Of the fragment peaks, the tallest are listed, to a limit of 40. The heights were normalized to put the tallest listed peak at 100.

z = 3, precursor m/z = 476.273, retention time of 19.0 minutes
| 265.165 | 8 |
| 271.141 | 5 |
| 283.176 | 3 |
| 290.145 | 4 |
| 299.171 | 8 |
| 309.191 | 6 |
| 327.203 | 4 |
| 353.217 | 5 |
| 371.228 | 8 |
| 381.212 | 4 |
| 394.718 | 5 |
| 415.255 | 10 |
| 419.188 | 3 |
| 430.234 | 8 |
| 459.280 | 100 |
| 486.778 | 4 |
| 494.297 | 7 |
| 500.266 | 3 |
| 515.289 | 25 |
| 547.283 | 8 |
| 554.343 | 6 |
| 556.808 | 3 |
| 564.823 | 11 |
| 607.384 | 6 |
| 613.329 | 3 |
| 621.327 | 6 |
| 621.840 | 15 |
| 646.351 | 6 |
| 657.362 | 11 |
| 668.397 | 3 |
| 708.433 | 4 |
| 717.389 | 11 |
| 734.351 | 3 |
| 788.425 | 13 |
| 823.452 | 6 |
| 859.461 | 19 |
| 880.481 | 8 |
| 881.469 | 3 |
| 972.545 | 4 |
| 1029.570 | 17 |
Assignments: 271.14 [internal-NVG], 290.15 [y2], 299.17 [b3], 327.20 [internal-LAAA], 381.21 [b4-NH3], 394.72 [y7 2+], 419.19 [y3], 430.23 [y8 2+], 486.78 [y9 2+], 515.29 [y10 2+], 547.28 [y4], 564.82 [y11 2+], 613.33 [y12-NH3 2+], 621.84 [y12 2+], 646.35 [y5], 657.36 [y13 2+], 717.39 [y6], 788.43 [y7], 859.46 [y8], 972.55 [y9], 1029.57 [y10]
Assignment: IANVGLAAAVKEDR
Estimated probability: 0.99
Monoisotopic mass: 1425.7940 Da
Explained intensity: 49%
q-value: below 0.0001
Source protein: Alanine dehydrogenase (aldA, O68519)
Location: 325-338
Organism: Myxococcus xanthus
Observed mass: 1425.797 Da
Order taken from the database: D13-R14
Likely interfering peptide: AGDTILFSK, charge 2, m/z 476.26; its peaks: 494.30 [y4], 607.38 [y5], 708.43 [y6], 823.45 [y7], 880.48 [y8]

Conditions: The sample comes from Myxococcus xanthus. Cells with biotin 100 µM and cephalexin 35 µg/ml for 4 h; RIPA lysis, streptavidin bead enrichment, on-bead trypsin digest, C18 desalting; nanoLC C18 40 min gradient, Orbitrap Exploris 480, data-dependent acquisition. The sample: material: cells; treatment: biotin 100 µM and cephalexin 35 µg/ml; time: 4 h; medium: 1% CTT liquid medium; extract: streptavidin enrichment of biotinylated proteins, on-bead tryptic digest. The proteins had been digested by trypsin. These are HCD spectra acquired on Orbitrap Exploris 480.